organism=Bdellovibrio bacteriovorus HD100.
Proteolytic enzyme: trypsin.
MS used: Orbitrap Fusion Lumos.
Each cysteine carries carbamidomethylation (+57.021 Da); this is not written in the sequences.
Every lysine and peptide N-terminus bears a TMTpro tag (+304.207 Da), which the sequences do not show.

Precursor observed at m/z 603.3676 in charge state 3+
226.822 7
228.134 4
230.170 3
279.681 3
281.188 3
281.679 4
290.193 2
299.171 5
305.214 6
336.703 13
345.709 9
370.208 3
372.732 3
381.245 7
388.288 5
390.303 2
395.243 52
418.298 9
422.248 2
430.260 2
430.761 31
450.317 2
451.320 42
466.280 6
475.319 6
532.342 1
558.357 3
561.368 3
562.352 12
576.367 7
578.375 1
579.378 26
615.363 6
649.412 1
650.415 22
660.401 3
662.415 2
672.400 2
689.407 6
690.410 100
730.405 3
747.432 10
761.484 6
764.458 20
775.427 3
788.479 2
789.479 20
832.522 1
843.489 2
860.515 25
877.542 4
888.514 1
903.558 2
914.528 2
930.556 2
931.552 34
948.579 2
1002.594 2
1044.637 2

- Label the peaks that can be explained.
  451.320  y1 +K
579.378  y2 +Q
290.193  y2++
650.415  y3 +A
764.458  y4 +N
877.542  y5 +L
948.579  y6 +A
418.298  b1 +I
475.319  b2 +G
576.367  b3 +T
690.410  b4 +N
789.479  b5 +V
860.515  b6 +A
931.552  b7 +A
1044.637  b8 +L
561.368  y2-H2O
562.352  y2-NH3
281.679  y2-NH3++
747.432  y4-NH3
430.761  y5-NH3++
466.280  y6-NH3++
1002.594  y7-NH3
558.357  b3-H2O
672.400  b4-H2O
843.489  b6-NH3
914.528  b7-NH3
390.303  a1
662.415  a4
761.484  a5
832.522  a6
903.558  a7
228.134  int. LN
299.171  int. ALN
370.208  int. AALN
305.214  whole tag

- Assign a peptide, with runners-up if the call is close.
  IGTNVAALNAQK (confidence 0.99)

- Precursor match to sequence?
  The error is -0.2 ppm, given a calculated m/z of 603.3677.

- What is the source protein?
  Flagellin (B9G79_16260, A0A1Z3NC17), residues 5 to 16 (not unique: other genes encoding it, 3).